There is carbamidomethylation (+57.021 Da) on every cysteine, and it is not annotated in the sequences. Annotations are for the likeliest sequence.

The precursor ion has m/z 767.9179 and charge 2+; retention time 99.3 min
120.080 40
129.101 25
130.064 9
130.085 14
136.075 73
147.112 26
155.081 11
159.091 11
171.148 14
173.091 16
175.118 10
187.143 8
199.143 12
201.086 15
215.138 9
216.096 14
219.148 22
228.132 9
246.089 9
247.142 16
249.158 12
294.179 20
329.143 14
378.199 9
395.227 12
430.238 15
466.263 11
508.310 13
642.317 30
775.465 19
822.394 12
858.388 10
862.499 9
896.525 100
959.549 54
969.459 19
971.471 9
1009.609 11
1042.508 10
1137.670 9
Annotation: 959.549 y9, 120.080 imm. F, 147.112 y1, 129.101 y1-H2O, 219.148 a2, 294.179 y2, 775.465 y7, 247.142 b2, 130.085 y1-NH3, 508.310 y4, 395.227 y3, 378.199 y3-NH3, 862.499 y8
Interpretation: VFTNNPSPAVLTFK - secure, 99%
Mods: none | Calculated monoisotopic mass: 1533.8191 Da | Backbone bonds with an ion: 8 of 13 | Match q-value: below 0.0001 | From protein: F-BAR domain only protein 2 (FCHO2, A0A671W295) | Location: 813-826 | Organism: Sparus aurata | Neutral mass: 1533.821 Da

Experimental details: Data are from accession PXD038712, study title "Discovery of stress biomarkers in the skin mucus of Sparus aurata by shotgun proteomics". The sample was prepared from Sparus aurata. Experimental condition: material: skin mucus; treatment: repeated net-handling. Enzymatic digestion was performed using trypsin. The mass spectrometer was Q Exactive.